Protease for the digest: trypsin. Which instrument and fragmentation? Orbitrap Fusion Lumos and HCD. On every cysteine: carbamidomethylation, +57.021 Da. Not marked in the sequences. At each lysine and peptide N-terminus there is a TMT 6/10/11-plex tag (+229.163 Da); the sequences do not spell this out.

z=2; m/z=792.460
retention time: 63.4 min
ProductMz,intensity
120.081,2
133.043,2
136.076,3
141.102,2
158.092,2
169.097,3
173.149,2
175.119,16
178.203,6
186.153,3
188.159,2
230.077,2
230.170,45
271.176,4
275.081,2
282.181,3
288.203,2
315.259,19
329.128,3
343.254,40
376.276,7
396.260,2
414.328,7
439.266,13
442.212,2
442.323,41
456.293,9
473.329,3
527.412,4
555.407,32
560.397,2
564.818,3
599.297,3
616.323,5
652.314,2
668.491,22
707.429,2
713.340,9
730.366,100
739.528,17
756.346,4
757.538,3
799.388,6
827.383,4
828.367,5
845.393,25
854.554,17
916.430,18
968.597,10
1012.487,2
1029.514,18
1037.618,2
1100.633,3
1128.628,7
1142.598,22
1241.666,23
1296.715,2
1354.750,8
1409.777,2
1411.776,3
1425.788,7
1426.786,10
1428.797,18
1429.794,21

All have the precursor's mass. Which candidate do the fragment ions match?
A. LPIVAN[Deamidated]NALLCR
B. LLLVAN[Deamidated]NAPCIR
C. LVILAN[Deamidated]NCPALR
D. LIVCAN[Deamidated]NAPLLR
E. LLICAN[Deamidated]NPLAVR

C fits best. Matches among the b and y ions: 4 for A, 14 for B, 19 for C, 8 for D and 4 for E.

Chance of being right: 99%
Explained peaks: immonium C(cam) (133.04); internal PA-28 (141.10); y1-17 (158.09); internal PA (169.10); y1 (175.12); internal N[Deamidated]N (230.08); cleaved tag (230.17); y2-17 (271.18); internal NC (275.08); internal PAL (282.18); y2 (288.20); a1 (315.26); internal CPA (329.13); b1 (343.25); a2 (414.33); y4-17 (439.27); internal CPAL (442.21); b2 (442.32); y4 (456.29); a3 (527.41); b3 (555.41); y5-17 (599.30); y5 (616.32); b4 (668.49); y6-17 (713.34); y6 (730.37); b5 (739.53); y7-17 (828.37); y7 (845.39); b6 (854.55); y8 (916.43); b7 (968.60); y9-17 (1012.49); y9 (1029.51); a8 (1100.63); b8 (1128.63); y10 (1142.60); y11 (1241.67); b10 (1296.72)